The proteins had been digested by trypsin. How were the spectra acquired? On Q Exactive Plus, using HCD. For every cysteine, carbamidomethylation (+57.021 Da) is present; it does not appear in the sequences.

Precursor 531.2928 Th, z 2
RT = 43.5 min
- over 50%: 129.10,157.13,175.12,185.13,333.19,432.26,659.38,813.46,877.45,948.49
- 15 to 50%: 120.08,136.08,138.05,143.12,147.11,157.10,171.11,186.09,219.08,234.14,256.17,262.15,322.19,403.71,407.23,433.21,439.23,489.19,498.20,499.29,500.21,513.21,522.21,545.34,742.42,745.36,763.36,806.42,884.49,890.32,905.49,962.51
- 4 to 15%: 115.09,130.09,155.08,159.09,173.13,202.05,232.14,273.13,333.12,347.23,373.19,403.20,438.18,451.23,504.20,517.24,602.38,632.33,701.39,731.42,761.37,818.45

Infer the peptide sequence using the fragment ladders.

Precursor at m/z 531.2928 and 2+, hence neutral mass 1060.571 Da.

y ions: C-terminus first, starting mass water plus a proton (19.018):
y1 175.12: +156.10 = R
y2 262.15: +87.03 = S
y3 333.19: +71.04 = A
y4 432.26: +99.07 = V
y5 545.34: +113.08 = L/I
y6 659.38: +114.04 = N
y7 806.42: +147.04 = M(+15.99)
y8 877.45: +71.03 = A
y9 948.49: +71.04 = A
Gap between the last y ion and the whole peptide (MH+): 113.09 = L/I

b series, read from the N-terminus, beginning at a proton (1.007):
b2 185.13: +184.12 = perhaps A + L/I (order unknown)
b3 256.17: +71.04 = A
b4 403.20: +147.03 = M(+15.99)
b5 517.24: +114.04 = N

Matched peptide: IAAM[+15.9949]NLVASR. Calculated mass: 1060.570 Da. The mass differences alone cannot distinguish L from I.

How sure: 99%
Fragment assignments:
143.12 → internal VA-CO
157.13 → a2
171.11 → internal VA
175.12 → y1
185.13 → b2
219.08 → internal AM[+15.9949]
256.17 → b3
262.15 → y2
333.12 → internal AM[+15.9949]N
333.19 → y3
403.20 → b4
403.71 → y7++
407.23 → y8-CH4SO++
432.26 → y4
439.23 → y8++
499.29 → p-CH4SO++
500.21 → b5-NH3
517.24 → b5
545.34 → y5
659.38 → y6
742.42 → y7-CH4SO
806.42 → y7
813.46 → y8-CH4SO
877.45 → y8
884.49 → y9-CH4SO
948.49 → y9